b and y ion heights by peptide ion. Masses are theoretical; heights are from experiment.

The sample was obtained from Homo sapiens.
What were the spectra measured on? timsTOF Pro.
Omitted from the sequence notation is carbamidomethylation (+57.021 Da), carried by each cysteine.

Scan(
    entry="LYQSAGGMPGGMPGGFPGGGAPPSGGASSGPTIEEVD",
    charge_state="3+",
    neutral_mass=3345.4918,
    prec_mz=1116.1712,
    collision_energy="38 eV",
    mz_values=[233.113, 362.156, 491.198, 492.245, 563.282, 620.304, 677.325, 802.383, 808.366, 859.404, 946.436, 962.440, 1019.461, 1033.468, 1104.505, 1150.502, 1161.527, 1218.548, 1247.555, 1402.633, 1499.686, 1508.666],
    intensity_values=[919, 425, 514, 205, 327, 313, 360, 308, 588, 299, 430, 229, 243, 280, 350, 999, 224, 93, 257, 518, 439, 275],
    label=["y2", "y3", "y4", "b4", "b5", "b6", "b7", "y7", "b8", "y8", "y9", "b10", "b11", "y10", "y11", "b12", "y12", "y13", "b13", "y15", "y16", "b16"]
)

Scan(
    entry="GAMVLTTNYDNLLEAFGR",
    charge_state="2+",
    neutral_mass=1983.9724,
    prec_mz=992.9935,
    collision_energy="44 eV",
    mz_values=[260.106, 359.175, 450.246, 472.259, 573.307, 674.354, 692.373, 788.397, 805.457, 919.500, 1311.633, 1513.728],
    intensity_values=[549, 999, 633, 153, 541, 412, 534, 450, 435, 549, 389, 618],
    label=["b3", "b4", "y4", "b5", "b6", "b7", "y6", "b8", "y7", "y8", "y11", "y13"]
)

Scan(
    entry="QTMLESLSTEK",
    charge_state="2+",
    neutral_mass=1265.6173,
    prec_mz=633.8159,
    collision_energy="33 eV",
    mz_values=[230.114, 464.235, 577.319, 664.351, 793.394, 906.478, 1037.518, 1138.566],
    intensity_values=[999, 394, 387, 727, 469, 204, 401, 938],
    label=["b2", "y4", "y5", "y6", "y7", "y8", "y9", "y10"]
)

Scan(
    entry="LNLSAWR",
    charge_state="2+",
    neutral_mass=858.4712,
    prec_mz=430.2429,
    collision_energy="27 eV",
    mz_values=[228.134, 361.198, 432.235, 519.267, 632.352, 746.394],
    intensity_values=[485, 273, 595, 999, 907, 347],
    label=["b2", "y2", "y3", "y4", "y5", "y6"]
)

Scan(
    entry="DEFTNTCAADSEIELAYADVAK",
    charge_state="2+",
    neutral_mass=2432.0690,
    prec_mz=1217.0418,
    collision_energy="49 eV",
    mz_values=[392.145, 432.245, 493.193, 503.282, 666.346, 708.284, 737.383, 850.467, 868.314, 939.351, 979.509, 1092.594, 1125.415, 1423.695, 1494.732],
    intensity_values=[542, 699, 320, 379, 561, 999, 392, 842, 307, 490, 490, 509, 600, 294, 366],
    label=["b3", "y4", "b4", "y5", "y6", "b6", "y7", "y8", "b7", "b8", "y9", "y10", "b10", "y13", "y14"]
)

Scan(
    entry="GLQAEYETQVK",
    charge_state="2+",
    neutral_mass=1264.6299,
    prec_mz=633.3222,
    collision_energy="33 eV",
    mz_values=[299.171, 475.287, 604.330, 662.314, 767.393, 791.357, 892.405, 896.436, 967.473, 1119.532],
    intensity_values=[804, 674, 699, 999, 544, 779, 869, 577, 901, 772],
    label=["b3", "y4", "y5", "b6", "y6", "b7", "b8", "y7", "y8", "b10"]
)

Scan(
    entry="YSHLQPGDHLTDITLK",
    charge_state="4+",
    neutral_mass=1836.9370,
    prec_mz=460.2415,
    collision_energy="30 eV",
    mz_values=[260.197, 388.162, 474.329, 501.246, 518.236, 589.356, 629.304, 690.403, 940.546],
    intensity_values=[709, 999, 619, 799, 949, 490, 480, 789, 500],
    label=["y2", "b3", "y4", "b4", "b9(2+)", "y5", "b5", "y6", "y8"]
)

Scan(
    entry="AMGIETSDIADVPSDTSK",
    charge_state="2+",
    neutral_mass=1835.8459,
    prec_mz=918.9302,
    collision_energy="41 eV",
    mz_values=[373.190, 450.219, 502.233, 603.281, 634.304, 690.313, 805.340, 848.400, 918.424, 919.437, 1032.521, 1104.488, 1147.548, 1203.556, 1234.580, 1335.627, 1464.670],
    intensity_values=[850, 567, 631, 305, 963, 446, 170, 652, 999, 850, 751, 354, 446, 78, 460, 255, 843],
    label=["b4", "y4", "b5", "b6", "y6", "b7", "b8", "y8", "b9", "y9", "y10", "b11", "y11", "b12", "y12", "y13", "y14"]
)

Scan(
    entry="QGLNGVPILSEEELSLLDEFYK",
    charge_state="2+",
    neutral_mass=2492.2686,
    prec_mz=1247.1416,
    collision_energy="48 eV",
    mz_values=[569.304, 586.287, 666.357, 701.314, 779.441, 814.398, 892.525, 979.557, 1014.514],
    intensity_values=[139, 509, 303, 260, 999, 164, 484, 394, 678],
    label=["b6", "y4", "b7", "y5", "b8", "y6", "b9", "b10", "y8"]
)

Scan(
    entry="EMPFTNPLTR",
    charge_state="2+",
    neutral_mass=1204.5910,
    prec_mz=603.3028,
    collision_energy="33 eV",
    mz_values=[486.303, 505.212, 600.346, 701.394, 848.462, 945.515],
    intensity_values=[718, 592, 999, 694, 347, 329],
    label=["y4", "b4", "y5", "y6", "y7", "y8"]
)

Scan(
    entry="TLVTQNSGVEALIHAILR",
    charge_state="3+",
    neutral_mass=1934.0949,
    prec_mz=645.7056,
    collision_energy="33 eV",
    mz_values=[472.324, 518.319, 609.383, 639.880, 696.902, 722.467, 811.455, 835.551, 860.989, 906.588, 1035.631, 1134.699, 1191.721],
    intensity_values=[379, 606, 627, 620, 999, 772, 737, 523, 544, 586, 427, 379, 386],
    label=["y4", "y9(2+)", "y5", "y12(2+)", "y13(2+)", "y6", "y15(2+)", "y7", "y16(2+)", "y8", "y9", "y10", "y11"]
)

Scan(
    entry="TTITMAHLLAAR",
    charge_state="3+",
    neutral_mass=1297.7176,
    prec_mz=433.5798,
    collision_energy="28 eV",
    mz_values=[340.714, 376.232, 430.277, 492.276, 543.361, 680.420, 751.457, 882.498, 983.545],
    intensity_values=[561, 662, 427, 481, 999, 385, 305, 144, 369],
    label=["y6(2+)", "y7(2+)", "y4", "y9(2+)", "y5", "y6", "y7", "y8", "y9"]
)

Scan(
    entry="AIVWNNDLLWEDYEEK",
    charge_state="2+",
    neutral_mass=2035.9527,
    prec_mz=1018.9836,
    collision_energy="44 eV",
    mz_values=[276.155, 470.276, 568.261, 584.319, 683.288, 812.331, 813.389, 998.410, 1111.494],
    intensity_values=[589, 999, 699, 240, 420, 450, 709, 420, 220],
    label=["y2", "b4", "y4", "b5", "y5", "y6", "b7", "y7", "y8"]
)

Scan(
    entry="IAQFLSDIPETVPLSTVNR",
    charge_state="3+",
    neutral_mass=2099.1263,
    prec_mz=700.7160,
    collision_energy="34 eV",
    mz_values=[393.727, 460.255, 489.278, 573.340, 576.310, 689.394, 775.398, 786.447, 885.515, 888.483, 985.535, 986.563, 1114.578, 1115.605, 1212.658],
    intensity_values=[946, 492, 651, 265, 666, 833, 734, 999, 575, 666, 553, 545, 545, 620, 409],
    label=["y7(2+)", "b4", "y4", "b5", "y5", "y6", "b7", "y7", "y8", "b8", "b9", "y9", "b10", "y10", "y11"]
)